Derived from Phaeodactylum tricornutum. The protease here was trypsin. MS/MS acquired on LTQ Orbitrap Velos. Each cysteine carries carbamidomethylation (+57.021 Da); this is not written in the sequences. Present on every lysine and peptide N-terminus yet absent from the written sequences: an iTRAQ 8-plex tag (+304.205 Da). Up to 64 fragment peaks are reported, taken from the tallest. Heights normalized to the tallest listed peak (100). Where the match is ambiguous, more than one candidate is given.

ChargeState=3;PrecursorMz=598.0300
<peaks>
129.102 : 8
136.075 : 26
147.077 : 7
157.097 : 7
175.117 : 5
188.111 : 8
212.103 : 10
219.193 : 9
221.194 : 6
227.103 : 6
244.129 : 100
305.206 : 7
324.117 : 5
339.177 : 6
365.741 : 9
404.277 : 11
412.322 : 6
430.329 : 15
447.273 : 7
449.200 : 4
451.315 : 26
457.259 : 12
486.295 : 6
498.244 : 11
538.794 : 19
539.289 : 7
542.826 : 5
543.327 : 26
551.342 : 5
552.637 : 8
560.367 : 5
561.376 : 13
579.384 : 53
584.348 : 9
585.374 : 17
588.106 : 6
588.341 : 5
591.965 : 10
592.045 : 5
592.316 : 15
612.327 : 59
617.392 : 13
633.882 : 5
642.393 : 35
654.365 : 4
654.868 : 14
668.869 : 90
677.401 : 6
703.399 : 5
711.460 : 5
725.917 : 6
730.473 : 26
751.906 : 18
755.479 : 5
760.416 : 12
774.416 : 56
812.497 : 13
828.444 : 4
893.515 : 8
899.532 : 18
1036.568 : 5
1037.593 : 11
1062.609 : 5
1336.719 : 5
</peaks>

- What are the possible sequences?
  GVVGLYSGLGPTLVR (99%)

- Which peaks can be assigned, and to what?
  y1 at 175.117; y5 at 585.374; y6 at 642.393; y7 at 755.479; y8 at 812.497; y9 at 899.532; y10 at 1062.609; y11²⁺ at 588.341; b3 at 560.367; b4 at 617.392; b5 at 730.473; b8 at 1037.593; immonium Y at 136.075

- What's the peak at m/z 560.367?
  At m/z 560.367 the ion is b3, which denotes the first 3 residues (GVV), charge 1+.

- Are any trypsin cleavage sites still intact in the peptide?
  Missed cleavages: none.

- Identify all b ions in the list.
  b3, b4, b5 and b8.